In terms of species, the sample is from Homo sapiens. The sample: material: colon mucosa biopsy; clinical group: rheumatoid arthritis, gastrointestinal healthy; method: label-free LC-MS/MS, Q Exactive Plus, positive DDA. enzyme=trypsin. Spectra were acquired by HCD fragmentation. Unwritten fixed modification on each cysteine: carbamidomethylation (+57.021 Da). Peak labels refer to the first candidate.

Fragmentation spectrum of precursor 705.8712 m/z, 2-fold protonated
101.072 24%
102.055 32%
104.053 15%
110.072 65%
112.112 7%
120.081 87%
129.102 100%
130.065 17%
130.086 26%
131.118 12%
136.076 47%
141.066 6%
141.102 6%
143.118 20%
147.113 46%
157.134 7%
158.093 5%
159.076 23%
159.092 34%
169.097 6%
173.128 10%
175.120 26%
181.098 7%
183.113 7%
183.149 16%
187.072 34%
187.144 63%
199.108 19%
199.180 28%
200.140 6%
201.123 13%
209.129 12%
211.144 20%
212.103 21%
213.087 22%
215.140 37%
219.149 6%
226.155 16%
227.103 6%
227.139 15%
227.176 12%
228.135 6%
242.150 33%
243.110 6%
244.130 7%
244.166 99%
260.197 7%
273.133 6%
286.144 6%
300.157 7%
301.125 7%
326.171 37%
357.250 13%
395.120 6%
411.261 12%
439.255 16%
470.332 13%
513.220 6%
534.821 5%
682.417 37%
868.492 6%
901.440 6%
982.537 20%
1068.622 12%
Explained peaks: 102.06 -> Imm-E, 129.10 -> y1-H2O, 130.09 -> y1-NH3, 147.11 -> y1, 159.08 -> a2, 159.09 -> Imm-W, 187.07 -> b2, 226.16 -> y2-H2O, 227.14 -> y2-NH3, 244.17 -> y2, 300.16 -> b3, 326.17 -> int PDL, 357.25 -> y3, 439.26 -> int PDLL, 470.33 -> y4, 682.42 -> y6, 868.49 -> y7, 982.54 -> y8
Assignment: GELQ[Deamidated]NWPDLLPK
Confidence: 50%
Alternatives: GELQNWPDLLPK selected as M+1, probability 40%
Species: Homo sapiens | Measured neutral mass: 1409.728 Da